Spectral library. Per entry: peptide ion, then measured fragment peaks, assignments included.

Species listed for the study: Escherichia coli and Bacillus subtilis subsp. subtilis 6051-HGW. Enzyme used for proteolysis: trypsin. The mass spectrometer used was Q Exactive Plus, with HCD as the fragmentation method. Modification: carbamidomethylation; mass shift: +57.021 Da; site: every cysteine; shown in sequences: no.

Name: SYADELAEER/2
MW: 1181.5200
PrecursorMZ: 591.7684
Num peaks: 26
86.097 17 immonium L/I
96.774 15
96.781 5
110.071 15
120.080 5
126.103 3
129.103 4
136.076 18 immonium Y
147.113 3
175.118 3 y1
183.535 3
219.151 3
223.107 100 a2
251.102 16 b2
304.161 6 y2
315.831 3
398.930 4
433.203 4 y3
479.237 14
504.244 15 y4
547.243 3
617.321 7 y5
746.365 14 y6
765.354 4
861.393 28 y7
932.429 41 y8
Conf.: near certain

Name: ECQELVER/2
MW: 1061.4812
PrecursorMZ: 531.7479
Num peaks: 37
84.045 42 immonium E-H2O
84.081 29
96.779 20
100.879 7
101.072 31 immonium Q
102.055 11 a1
113.641 5
114.970 5
129.066 100
129.102 34
133.044 7 immonium C(cam)
147.077 11
165.833 4
169.561 6
175.119 55 y1
181.061 12
244.075 68
258.109 33 internal QE
258.662 5 y4^2+
272.071 61 b2-H2O
290.081 11 b2
304.161 86 y2
309.120 30
378.205 22 y6-H2O^2+
392.241 5
400.128 37 b3-H2O
403.230 82 y3
430.228 10
467.230 22 y7^2+
512.148 8
516.315 80 y4
529.174 36 b4-H2O
645.358 79 y5
755.402 8 y6-H2O
756.388 33 y6-NH3
773.415 88 y6
1079.244 6
Conf.: near certain

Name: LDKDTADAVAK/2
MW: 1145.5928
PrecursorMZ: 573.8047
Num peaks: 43
83.061 11
84.045 38
84.081 21 immonium K-NH3
86.097 58 immonium L/I
96.774 32
96.780 16
101.071 38
102.055 11
104.284 9
113.071 11
115.408 7
117.150 8
129.103 31 y1-H2O
130.086 11 y1-NH3
131.082 40
145.060 13
147.113 15 y1
159.076 16
175.398 8
183.077 15
187.071 9
200.102 11
218.150 13 y2
228.098 13
229.118 9 b2
242.855 8
252.449 9
256.091 10
274.103 44
276.155 9
286.139 10 internal DAV
298.401 9
362.725 9
373.172 15
388.256 34 y4
485.759 16
503.283 87 y5
616.367 100
687.744 9
715.432 49
819.416 36
988.530 13
1155.120 12
Conf.: near certain

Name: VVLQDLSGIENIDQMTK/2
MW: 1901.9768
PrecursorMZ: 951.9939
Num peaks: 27
147.113 12 y1
171.149 17 a2
199.144 26 b2
204.131 11
242.149 19 internal LQ
244.090 14
248.161 13 y2
258.512 10
273.030 10
329.258 11
357.177 60 internal LQD
399.788 11
507.263 17 y4
515.881 11
574.315 15
622.286 12 y5
849.412 16 y7
878.771 12
900.994 18
978.463 43 y8
1147.619 23
1148.561 100 y10
1235.595 69 y11
1267.911 14
1348.687 23 y12
1463.707 56 y13
1803.274 14
Conf.: near certain